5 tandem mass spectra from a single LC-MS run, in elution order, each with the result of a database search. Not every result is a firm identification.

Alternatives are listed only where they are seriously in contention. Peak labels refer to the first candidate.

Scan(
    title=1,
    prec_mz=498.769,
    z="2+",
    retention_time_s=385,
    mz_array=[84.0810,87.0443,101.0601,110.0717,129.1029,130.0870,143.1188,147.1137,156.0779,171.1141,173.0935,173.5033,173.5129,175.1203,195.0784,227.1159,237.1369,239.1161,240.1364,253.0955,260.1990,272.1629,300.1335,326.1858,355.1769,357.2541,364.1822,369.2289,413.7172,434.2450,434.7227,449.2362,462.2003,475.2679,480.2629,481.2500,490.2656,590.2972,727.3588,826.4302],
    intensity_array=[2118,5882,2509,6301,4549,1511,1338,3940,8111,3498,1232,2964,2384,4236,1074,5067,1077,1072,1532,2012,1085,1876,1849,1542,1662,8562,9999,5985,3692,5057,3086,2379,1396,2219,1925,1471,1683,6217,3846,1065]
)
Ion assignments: 364.1822: y_6^2 | 110.0717: H immonium | 590.2972: y_5 | 129.1029: y_1-H2O | 147.1137: y_1 | 727.3588: y_6 | 413.7172: y_7^2 | 171.1141: b_2 | 449.2362: y_8^2 | 475.2679: y_4 | 84.0810: K-NH3 immonium | 355.1769: y_6-H2O^2 | 130.0870: y_1-NH3 | 143.1188: a_2 | 826.4302: y_7
Proposed peptide: VAVHN[Deamidated]GDRK, 0.99

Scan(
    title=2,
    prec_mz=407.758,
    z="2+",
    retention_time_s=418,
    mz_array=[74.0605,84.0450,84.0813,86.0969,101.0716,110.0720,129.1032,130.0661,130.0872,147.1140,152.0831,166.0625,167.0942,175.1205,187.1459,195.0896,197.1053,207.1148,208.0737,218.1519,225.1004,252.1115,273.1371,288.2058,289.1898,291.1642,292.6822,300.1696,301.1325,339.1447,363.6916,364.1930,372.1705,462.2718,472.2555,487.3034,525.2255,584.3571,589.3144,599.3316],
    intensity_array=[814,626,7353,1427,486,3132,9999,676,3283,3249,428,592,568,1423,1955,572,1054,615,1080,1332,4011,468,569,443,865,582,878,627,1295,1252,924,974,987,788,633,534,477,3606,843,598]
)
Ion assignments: 84.0813: K-NH3 immonium | 584.3571: y_5 | 86.0969: L/I immonium | 175.1205: y_1 | 292.6822: y_5^2 | 74.0605: T immonium | 84.0450: Q-NH3 immonium | 487.3034: y_4 | 101.0716: Q immonium | 288.2058: y_2
Proposed peptide: KTPAQLR via the M+1 peak, 0.70

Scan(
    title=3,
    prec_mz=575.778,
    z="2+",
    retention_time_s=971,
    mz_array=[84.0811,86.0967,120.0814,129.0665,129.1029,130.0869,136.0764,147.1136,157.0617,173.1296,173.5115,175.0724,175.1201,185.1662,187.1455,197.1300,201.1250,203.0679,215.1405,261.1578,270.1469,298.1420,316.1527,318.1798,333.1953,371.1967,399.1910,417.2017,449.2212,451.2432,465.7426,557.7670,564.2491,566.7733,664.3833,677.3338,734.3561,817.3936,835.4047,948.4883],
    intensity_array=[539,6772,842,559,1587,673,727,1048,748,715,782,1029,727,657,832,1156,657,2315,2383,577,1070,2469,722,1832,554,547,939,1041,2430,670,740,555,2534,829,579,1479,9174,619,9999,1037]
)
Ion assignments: 835.4047: y_9 | 734.3561: y_8 | 86.0967: L/I immonium | 564.2491: y_6 | 298.1420: b_3-H2O | 449.2212: y_5 | 215.1405: LT internal | 203.0679: b_2 | 318.1798: y_4 | 129.1029: y_1-H2O | 677.3338: y_7 | 197.1300: LT-H2O internal | 147.1136: y_1 | 417.2017: b_4 | 948.4883: y_10 | 175.0724: a_2 | 399.1910: b_4-H2O | 187.1455: LT-CO internal | 566.7733: parent-H2O^2 | 465.7426: y_10-H2O^2 | 316.1527: b_3 | 173.1296: SL-CO internal | 130.0869: y_1-NH3 | 201.1250: SL internal | 817.3936: y_9-H2O | 261.1578: y_3 | 84.0811: K-NH3 immonium
Proposed peptide: N[Deamidated]SLTGLDMGGGK, 0.98

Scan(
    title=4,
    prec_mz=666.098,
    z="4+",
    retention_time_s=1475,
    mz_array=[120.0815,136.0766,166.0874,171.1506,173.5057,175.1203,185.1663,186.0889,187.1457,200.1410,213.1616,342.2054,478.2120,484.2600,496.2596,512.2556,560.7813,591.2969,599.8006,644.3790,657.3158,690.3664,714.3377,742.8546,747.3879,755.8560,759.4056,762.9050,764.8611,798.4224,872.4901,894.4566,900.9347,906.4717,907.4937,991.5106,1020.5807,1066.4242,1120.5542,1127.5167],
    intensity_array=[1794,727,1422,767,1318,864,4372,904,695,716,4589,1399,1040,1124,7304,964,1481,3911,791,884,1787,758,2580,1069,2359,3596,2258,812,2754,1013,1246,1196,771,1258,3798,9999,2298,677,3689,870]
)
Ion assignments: 907.4937: y_8 | 755.8560: b_13-H2O^2 | 764.8611: b_13^2 | 714.3377: b_12^2 | 1020.5807: y_9 | 657.3158: b_11^2 | 599.8006: b_10^2 | 136.0766: Y immonium | 187.1457: y_3^2
Proposed peptide: PLIEHHDINEDNTLLGNYEALIK, 0.90

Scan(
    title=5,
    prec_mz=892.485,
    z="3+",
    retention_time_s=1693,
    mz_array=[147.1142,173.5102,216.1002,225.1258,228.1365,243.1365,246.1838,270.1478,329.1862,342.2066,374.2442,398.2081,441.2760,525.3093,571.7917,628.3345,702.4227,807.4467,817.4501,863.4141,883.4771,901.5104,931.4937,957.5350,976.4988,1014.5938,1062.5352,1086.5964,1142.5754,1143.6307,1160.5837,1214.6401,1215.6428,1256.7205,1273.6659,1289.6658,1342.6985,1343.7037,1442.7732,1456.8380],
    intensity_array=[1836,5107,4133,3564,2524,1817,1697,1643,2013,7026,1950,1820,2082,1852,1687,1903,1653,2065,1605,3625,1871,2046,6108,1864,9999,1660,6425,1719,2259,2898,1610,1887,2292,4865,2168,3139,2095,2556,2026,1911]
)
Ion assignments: 1215.6428: b_23^2 | 1214.6401: b_12-H2O | 147.1142: y_1 | 246.1838: y_2
Proposed peptide: KTCAKSVIQLCGGINDSIPYPQIVK, 0.50

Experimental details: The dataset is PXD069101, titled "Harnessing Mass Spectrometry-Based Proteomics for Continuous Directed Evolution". The sample under study is from Saccharomyces cerevisiae. The peptides come from proteins digested with trypsin. For these spectra the fragmentation method was HCD.